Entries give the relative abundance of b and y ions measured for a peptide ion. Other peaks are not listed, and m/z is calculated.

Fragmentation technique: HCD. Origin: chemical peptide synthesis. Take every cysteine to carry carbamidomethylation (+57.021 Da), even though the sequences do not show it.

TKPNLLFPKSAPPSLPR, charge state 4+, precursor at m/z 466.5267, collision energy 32
136.589  3.9 y2++
175.119  41.7 y1
221.126  3.4 b4++
230.150  29.7 b2
272.172  61.5 y2
285.174  4.9 y5++
327.203  3.8 b3
333.700  16.3 y6++
385.256  22.5 y3
441.246  4.4 b4
472.288  87.0 y4
476.782  8.1 y9++
525.309  20.7 y10++
554.330  28.3 b5
563.835  7.3 b10++
569.341  100.0 y5
598.843  16.6 y11++
599.353  58.1 b11++
666.393  24.5 y6
667.414  23.5 b6
737.430  7.5 y7
739.922  4.5 b14++
796.464  3.0 b15++
814.482  21.0 b7
817.475  4.1 y15++
824.462  21.2 y8

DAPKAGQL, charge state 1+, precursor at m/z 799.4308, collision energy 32
187.071  1.7 b2
260.160  1.5 y2
284.124  5.0 b3
317.182  0.8 y3
388.219  2.9 y4
412.219  7.4 b4
483.256  40.2 b5
516.314  10.0 y5
540.278  12.5 b6
613.367  100.0 y6
668.336  9.1 b7
684.404  17.8 y7

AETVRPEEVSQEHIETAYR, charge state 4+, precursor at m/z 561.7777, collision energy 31
175.119  2.5 y1
201.087  16.1 b2
302.135  1.0 b3
445.230  6.2 y7++
456.725  2.1 b8++
510.267  3.3 y4
563.269  1.6 y14+++
573.781  1.1 y9++
615.303  8.7 y15+++
617.297  10.2 y10++
639.310  8.1 y5
648.325  13.8 y16+++
666.831  2.2 y11++
682.008  100.0 y17+++
725.022  13.4 y18+++
731.352  1.9 y12++
752.394  7.1 y6
844.400  2.6 y14++
889.453  2.6 y7
912.442  14.5 b8

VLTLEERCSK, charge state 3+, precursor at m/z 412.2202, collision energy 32
147.113  17.0 y1
213.160  19.2 b2
234.145  6.5 y2
275.642  1.7 y4++
314.207  1.5 b3
340.163  10.9 y5++
394.175  5.5 y3
404.685  16.7 y6++
461.227  47.2 y7++
511.750  90.8 y8++
550.277  17.3 y4
568.292  25.2 y9++
679.319  34.7 y5
808.362  100.0 y6
921.446  32.9 y7
1022.494  10.2 y8

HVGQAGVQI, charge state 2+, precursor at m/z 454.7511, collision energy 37
132.102  28.8 y1
211.611  7.2 b4++
237.135  39.9 b2
247.130  18.3 b5++
260.160  6.0 y2
275.640  4.4 b6++
294.156  8.6 b3
422.215  47.7 b4
493.252  14.6 b5
550.273  100.0 b6
649.342  21.4 b7
777.400  3.2 b8

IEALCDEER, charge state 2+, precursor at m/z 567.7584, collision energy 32
175.119  7.4 y1
243.134  57.7 b2
304.162  7.9 y2
314.171  28.1 b3
354.634  4.5 y5++
411.177  5.1 y6++
427.255  1.1 b4
433.204  9.9 y3
446.695  1.3 y7++
511.216  0.4 y8++
548.231  13.1 y4
708.262  50.6 y5
821.346  29.3 y6
892.383  100.0 y7
1021.425  29.5 y8

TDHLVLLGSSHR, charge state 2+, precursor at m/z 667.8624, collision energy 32
175.119  25.6 y1
354.141  87.5 b3
399.210  4.8 y3
467.225  41.6 b4
543.263  49.1 y5
559.825  36.0 y10++
566.293  39.9 b5
656.347  44.6 y6
679.377  13.9 b6
769.432  80.6 y7
792.461  7.9 b7
868.500  100.0 y8
981.584  49.1 y9

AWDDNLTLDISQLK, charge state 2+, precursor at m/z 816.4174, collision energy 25
147.113  6.8 y1
258.124  42.6 b2
260.197  8.2 y2
373.151  12.7 b3
388.255  5.7 y3
475.287  33.5 y4
488.178  8.1 b4
572.832  0.2 y10++
588.372  14.4 y5
602.221  8.6 b5
687.859  1.2 y12++
703.398  36.1 y6
715.305  22.4 b6
780.899  7.4 y13++
917.530  100.0 y8
929.436  3.4 b8
1030.614  22.5 y9
1044.463  5.1 b9
1144.657  14.1 y10
1157.547  4.1 b10
1244.579  1.1 b11
1259.684  18.5 y11
1372.638  1.5 b12
1374.711  54.9 y12
1485.722  2.0 b13